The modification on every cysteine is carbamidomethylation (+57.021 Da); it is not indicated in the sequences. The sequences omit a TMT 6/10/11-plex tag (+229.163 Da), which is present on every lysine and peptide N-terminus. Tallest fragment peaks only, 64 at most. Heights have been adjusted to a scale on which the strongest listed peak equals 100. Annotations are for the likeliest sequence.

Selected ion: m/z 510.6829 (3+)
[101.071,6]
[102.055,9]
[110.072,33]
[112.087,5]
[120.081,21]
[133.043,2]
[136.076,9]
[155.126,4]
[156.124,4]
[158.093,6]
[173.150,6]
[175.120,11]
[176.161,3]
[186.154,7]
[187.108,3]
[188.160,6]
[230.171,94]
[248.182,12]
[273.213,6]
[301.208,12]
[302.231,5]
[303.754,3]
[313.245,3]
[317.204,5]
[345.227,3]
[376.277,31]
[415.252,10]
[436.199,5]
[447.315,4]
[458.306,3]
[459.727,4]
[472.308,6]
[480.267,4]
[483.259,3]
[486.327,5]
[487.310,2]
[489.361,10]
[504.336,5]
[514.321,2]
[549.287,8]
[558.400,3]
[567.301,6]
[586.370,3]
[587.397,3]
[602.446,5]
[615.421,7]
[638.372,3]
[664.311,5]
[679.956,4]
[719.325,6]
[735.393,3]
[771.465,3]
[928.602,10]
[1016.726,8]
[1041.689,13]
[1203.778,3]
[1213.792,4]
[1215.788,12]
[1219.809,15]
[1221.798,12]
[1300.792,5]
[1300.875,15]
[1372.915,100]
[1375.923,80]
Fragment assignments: y1 376.277, y2 489.361, y3 602.446, y5 1016.726, y6 2+ 558.400, y7 2+ 615.421, b1 301.208, b2 415.252, b3 514.321, b5 928.602, b6 1041.689, a1 273.213, a3 486.327, cleaved tag 230.171
Proposed peptides:
  ANVGKLLK (confidence 99%)
PTMs: only the fixed ones
Formula: C62[13C]12H131N14[15N]3O16
Calculated monoisotopic mass: 1529.0273 Da
Mass error: -0.3 ppm
Bond coverage: 6 of 7
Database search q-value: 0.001
Protein match: Eukaryotic translation initiation factor 3 subunit K (EIF3K, Q9UBQ5)
Location: 9-16

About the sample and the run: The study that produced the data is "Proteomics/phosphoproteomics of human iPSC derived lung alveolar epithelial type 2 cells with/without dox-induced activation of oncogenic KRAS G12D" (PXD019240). In terms of species, the sample is from Homo sapiens. Conditions of this sample: strain: iPSC line with NKX2-1 GFP and SFTPC tdTomato reporters; material: iPSC-derived alveolar epithelial type 2 cells; genotype: doxycycline-inducible KRAS G12D in AAVS1; extract: whole proteome; tmt mix: doxycycline vs vehicle. The peptides come from proteins digested with trypsin. Spectrometer: Q Exactive HF-X. Peaks come from MaxQuant's processed lists, in which most multiply charged fragments are given as 1+.